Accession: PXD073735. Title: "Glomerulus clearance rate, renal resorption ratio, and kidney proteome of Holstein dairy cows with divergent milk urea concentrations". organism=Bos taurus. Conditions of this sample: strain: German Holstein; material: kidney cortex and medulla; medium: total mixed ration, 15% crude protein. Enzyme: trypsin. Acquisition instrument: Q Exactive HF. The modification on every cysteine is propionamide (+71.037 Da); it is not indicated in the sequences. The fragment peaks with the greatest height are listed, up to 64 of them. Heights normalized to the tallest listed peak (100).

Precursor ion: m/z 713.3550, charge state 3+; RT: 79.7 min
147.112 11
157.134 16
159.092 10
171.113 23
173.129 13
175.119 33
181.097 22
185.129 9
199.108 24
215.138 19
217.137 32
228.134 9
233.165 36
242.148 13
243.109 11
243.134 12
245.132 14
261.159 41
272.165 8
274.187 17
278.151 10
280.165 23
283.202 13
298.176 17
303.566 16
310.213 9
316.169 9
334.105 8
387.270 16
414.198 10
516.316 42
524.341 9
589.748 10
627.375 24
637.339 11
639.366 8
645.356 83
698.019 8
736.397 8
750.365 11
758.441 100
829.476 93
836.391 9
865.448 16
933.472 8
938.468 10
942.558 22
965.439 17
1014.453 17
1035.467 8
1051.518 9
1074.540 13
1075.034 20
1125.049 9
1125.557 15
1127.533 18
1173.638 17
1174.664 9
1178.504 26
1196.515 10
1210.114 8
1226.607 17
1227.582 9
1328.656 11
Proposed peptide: FLIEGM(+15.99)EESGSLALEELVR
Reliability: good, 90%
Other contenders: none in contention
PTMs: oxidation on M6
Molecular formula: C93H152N22O33S
Calculated mass: 2137.0613 Da
Backbone bonds with an ion: 11 of 18
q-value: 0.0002
Source protein: Carnosine dipeptidase 1 (CNDP1, F1MWP9)
Location: 193-211
Precursor neutral mass: 2137.043 Da
Stretches of unproven order: F1-L2, I3-E7, S9-S11
Annotation: LA-CO internal at 157.134; y1 at 175.119; LA internal at 185.129; IE-CO internal at 215.138; a2 at 233.165; IE internal at 243.134; b2 at 261.159; y2 at 274.187; EGM(+15.99) internal at 334.105; y3 at 387.270; y4 at 516.316; y5 at 645.356; y6 at 758.441; y7 at 829.476; b7 at 836.391; y8 at 942.558; b8 at 965.439; y11 at 1173.638; b11-H2O at 1178.504; b11 at 1196.515